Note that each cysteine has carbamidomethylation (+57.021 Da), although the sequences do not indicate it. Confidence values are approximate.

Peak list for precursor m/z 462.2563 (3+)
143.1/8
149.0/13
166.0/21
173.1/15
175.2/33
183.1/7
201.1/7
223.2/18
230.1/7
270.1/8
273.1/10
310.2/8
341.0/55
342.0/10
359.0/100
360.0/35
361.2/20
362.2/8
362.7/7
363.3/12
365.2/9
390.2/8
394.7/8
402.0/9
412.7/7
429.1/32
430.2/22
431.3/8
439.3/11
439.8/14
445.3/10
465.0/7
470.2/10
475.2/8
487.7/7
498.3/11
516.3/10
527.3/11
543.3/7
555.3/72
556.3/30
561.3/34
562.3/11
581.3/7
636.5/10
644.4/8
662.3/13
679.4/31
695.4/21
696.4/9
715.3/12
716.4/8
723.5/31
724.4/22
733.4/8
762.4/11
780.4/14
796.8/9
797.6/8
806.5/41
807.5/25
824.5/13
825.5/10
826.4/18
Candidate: LRVEGPATVTADR
ID confidence: 99%
Modified residues: none | Elemental formula: C58H101N19O20 | Calculated mass: 1383.7470 Da | Explained intensity: 37% | Cleavages seen: 9 of 12 | Precursor neutral mass: 1383.747 Da
Labelled peaks:
143.1/8 ?
149.0/13 ?
166.0/21 ?
173.1/15 ?
175.2/33 y1
183.1/7 ?
201.1/7 ?
223.2/18 ?
230.1/7 ?
270.1/8 b2
273.1/10 y2-NH3
310.2/8 ?
341.0/55 ?
342.0/10 ?
359.0/100 ?
360.0/35 ?
361.2/20 y3
362.2/8 ?
362.7/7 ?
363.3/12 ?
365.2/9 ?
390.2/8 ?
394.7/8 ?
402.0/9 ?
412.7/7 b8²⁺
429.1/32 ?
430.2/22 ?
431.3/8 ?
439.3/11 ?
439.8/14 ?
445.3/10 y4-NH3
465.0/7 ?
470.2/10 ?
475.2/8 ?
487.7/7 ?
498.3/11 b4
516.3/10 ?
527.3/11 a5
543.3/7 y5-H2O
555.3/72 b5
556.3/30 b5 13C
561.3/34 y5
562.3/11 y5 13C
581.3/7 ?
636.5/10 y12²⁺
644.4/8 ?
662.3/13 y6
679.4/31 ?
695.4/21 ?
696.4/9 ?
715.3/12 ?
716.4/8 ?
723.5/31 b7
724.4/22 ?
733.4/8 y7
762.4/11 ?
780.4/14 ?
796.8/9 ?
797.6/8 ?
806.5/41 b8-H2O
807.5/25 b8-H2O 13C
824.5/13 b8
825.5/10 ?
826.4/18 ?

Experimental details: Species sampled: Trichodesmium erythraeum IMS101. Experimental condition: strain: IMS101. The proteins were cleaved with trypsin. Instrument | Orbitrap Fusion. Fragment tolerance: 0.5 m/z.